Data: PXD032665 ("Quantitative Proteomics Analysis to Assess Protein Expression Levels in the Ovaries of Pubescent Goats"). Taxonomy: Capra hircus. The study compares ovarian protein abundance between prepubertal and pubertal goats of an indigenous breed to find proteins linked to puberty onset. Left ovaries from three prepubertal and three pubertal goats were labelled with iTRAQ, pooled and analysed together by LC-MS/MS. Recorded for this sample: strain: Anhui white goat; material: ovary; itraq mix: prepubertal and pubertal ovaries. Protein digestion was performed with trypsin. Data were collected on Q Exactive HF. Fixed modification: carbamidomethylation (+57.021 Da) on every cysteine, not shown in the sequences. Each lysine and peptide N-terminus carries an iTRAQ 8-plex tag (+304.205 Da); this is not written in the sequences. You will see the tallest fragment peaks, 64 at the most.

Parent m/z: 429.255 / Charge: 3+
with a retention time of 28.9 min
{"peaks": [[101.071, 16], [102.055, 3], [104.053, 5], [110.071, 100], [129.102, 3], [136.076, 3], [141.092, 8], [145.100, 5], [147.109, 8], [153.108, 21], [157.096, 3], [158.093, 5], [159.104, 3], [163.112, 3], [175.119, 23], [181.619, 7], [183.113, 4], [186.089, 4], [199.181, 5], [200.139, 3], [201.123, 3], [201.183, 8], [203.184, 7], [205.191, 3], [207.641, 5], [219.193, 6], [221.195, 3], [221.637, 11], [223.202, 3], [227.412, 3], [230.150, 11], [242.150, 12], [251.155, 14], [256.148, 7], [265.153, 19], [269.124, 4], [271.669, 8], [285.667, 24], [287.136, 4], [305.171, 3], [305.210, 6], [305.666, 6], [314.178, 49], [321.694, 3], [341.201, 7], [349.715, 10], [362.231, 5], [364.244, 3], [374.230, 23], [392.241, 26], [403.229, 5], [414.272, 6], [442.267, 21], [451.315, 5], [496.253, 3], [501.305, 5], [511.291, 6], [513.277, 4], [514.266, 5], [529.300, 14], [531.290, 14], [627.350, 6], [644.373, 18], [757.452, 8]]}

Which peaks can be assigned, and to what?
{"175.119": "y(1)", "403.229": "y(3)", "531.290": "y(4)", "644.373": "y(5)", "757.452": "y(6)", "392.241": "b(1)", "529.300": "b(2)", "265.153": "b(2) 2+", "321.694": "b(3) 2+", "442.267": "b(5) 2+", "158.093": "y(1)-NH3", "287.136": "y(2)-NH3", "513.277": "y(4)-H2O", "514.266": "y(4)-NH3", "627.350": "y(5)-NH3", "314.178": "y(5)-NH3 2+", "511.291": "b(2)-H2O", "256.148": "b(2)-H2O 2+", "364.244": "a(1)", "501.305": "a(2)", "242.150": "IQ internal", "101.071": "Imm-Q", "102.055": "Imm-E", "110.071": "Imm-H", "305.210": "whole tag"}

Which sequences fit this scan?
1. SHLIQVER: 0.99

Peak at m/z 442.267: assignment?
That peak, m/z 442.267, is b(5) 2+: the first 5 residues (SHLIQ), charge 2+.